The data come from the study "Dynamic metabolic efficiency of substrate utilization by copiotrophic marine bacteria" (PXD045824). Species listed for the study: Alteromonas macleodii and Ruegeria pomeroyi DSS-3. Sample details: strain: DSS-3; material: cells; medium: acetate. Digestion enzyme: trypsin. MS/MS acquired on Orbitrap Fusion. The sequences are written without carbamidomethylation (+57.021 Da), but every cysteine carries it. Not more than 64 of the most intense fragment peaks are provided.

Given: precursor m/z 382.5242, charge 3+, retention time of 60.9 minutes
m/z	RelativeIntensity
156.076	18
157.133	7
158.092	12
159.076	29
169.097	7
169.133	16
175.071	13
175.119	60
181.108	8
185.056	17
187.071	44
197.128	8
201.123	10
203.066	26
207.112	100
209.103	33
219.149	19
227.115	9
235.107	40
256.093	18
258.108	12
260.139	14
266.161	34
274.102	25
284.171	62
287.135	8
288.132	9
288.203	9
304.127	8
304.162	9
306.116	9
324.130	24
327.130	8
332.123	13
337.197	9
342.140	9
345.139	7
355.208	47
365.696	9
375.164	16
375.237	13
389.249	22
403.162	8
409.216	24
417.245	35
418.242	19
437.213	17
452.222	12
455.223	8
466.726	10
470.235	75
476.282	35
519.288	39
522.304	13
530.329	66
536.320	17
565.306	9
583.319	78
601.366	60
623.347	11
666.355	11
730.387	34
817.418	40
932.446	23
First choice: AAADSFLDAHK
Chance of being right: 0.99
Also possible: none
Chemical formula: C50H76N14O17 | Calculated monoisotopic mass: 1144.5513 Da | Error: -0.5 ppm | Share of listed intensity explained: 38% | Bond coverage: 7 of 10 | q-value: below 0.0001 | Species: Ruegeria pomeroyi | Residues whose order the peaks leave open: H10-K11
Interpreted peaks: 256.093 internal-ADS-H2O, 258.108 internal-AAD, 266.161 y2-H2O, 274.102 internal-ADS, 284.171 y2, 324.130 internal-DAH, 337.197 y3-H2O, 345.139 internal-AADS, 355.208 y3, 365.696 y6(2+), 409.216 y7(2+), 437.213 internal-LDAH, 452.222 y4-H2O, 466.726 y8(2+), 470.235 y4, 565.306 y5-H2O, 583.319 y5, 730.387 y6, 817.418 y7, 932.446 y8